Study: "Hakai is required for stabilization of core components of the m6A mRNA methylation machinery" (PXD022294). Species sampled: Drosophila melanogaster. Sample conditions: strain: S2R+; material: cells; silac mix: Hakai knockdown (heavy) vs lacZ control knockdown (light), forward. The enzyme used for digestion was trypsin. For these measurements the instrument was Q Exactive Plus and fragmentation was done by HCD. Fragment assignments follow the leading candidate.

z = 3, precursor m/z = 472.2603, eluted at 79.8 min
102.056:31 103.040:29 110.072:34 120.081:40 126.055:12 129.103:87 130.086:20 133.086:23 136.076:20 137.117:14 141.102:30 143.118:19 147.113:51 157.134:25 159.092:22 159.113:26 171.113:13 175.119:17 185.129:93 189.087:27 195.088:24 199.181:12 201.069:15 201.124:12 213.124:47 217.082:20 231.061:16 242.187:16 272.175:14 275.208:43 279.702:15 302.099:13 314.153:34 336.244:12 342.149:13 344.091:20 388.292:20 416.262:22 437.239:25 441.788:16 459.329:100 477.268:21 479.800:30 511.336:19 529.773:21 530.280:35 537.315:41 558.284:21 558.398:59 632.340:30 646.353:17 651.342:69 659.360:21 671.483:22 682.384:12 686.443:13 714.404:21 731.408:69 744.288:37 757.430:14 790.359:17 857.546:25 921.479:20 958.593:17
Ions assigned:
147.11 → y1
275.21 → y2
388.29 → y3
459.33 → y4
558.40 → y5
279.70 → y5 2+
671.48 → y6
336.24 → y6 2+
857.55 → y8
958.59 → y9
479.80 → y9 2+
537.32 → y10 2+
651.34 → y11 2+
342.15 → b2
744.29 → b6
129.10 → y1-H2O
130.09 → y1-NH3
314.15 → a2
102.06 → Imm-E
Rank 1: LC[Nethylmaleimide]DTGELVAIKK (confident, 99%)
PTMs: N-ethylmaleimide on C2
Theoretical neutral mass: 1413.7538 Da
Mass error: +3.8 ppm
Share of listed intensity explained: 41%
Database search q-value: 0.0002
Order taken from the database: G5-E6